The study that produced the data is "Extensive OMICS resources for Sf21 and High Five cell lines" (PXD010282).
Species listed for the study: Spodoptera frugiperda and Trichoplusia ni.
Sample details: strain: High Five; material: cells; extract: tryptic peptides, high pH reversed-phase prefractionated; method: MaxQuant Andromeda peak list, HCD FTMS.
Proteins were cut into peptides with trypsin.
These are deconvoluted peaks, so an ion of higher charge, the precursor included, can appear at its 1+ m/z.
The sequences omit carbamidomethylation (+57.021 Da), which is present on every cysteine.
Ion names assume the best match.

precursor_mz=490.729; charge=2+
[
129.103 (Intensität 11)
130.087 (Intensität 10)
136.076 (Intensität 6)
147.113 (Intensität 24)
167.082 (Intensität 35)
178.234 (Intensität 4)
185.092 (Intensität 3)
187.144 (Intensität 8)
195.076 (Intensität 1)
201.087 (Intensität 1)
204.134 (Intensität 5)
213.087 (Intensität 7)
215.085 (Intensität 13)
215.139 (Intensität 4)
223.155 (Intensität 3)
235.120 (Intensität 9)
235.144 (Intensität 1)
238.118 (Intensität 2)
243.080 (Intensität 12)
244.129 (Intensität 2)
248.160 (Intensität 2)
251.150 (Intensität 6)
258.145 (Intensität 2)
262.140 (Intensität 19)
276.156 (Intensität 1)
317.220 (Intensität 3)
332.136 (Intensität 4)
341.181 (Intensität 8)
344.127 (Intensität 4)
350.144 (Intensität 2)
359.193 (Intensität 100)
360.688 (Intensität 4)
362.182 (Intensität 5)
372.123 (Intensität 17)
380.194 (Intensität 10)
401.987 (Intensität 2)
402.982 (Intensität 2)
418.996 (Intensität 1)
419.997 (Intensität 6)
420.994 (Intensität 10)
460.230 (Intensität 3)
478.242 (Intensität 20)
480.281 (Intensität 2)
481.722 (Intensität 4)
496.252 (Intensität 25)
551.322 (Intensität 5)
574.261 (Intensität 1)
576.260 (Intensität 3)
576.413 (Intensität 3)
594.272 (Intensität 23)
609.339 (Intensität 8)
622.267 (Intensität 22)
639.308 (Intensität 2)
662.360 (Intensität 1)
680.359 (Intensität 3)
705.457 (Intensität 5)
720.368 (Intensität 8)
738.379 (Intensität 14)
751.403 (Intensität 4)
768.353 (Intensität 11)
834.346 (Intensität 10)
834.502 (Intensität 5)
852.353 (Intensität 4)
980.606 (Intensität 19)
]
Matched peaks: {"147.113": "y1", "262.140": "y2", "359.193": "y3", "496.252": "y4", "609.339": "y5", "738.379": "y6", "243.080": "b2", "372.123": "b3", "622.267": "b5", "834.346": "b7", "129.103": "y1-H2O", "130.087": "y1-NH3", "244.129": "y2-H2O", "341.181": "y3-H2O", "478.242": "y4-H2O", "720.368": "y6-H2O", "360.688": "y6-H2O 2+", "215.085": "a2", "344.127": "a3", "594.272": "a5", "481.722": "p-H2O 2+", "185.092": "internal PD-CO", "213.087": "internal PD", "223.155": "internal LH-CO", "235.120": "internal HP", "251.150": "internal LH", "350.144": "internal HPD", "362.182": "internal ELH-H2O", "380.194": "internal ELH"}
Top hit: (-17.03)-QMELHPDK - 99%
Formula: C42H65N11O14S
Calculated monoisotopic mass: 979.4433 Da
Cleavages seen: 6 of 7
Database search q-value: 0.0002
Residues whose order the peaks leave open: Q1-M2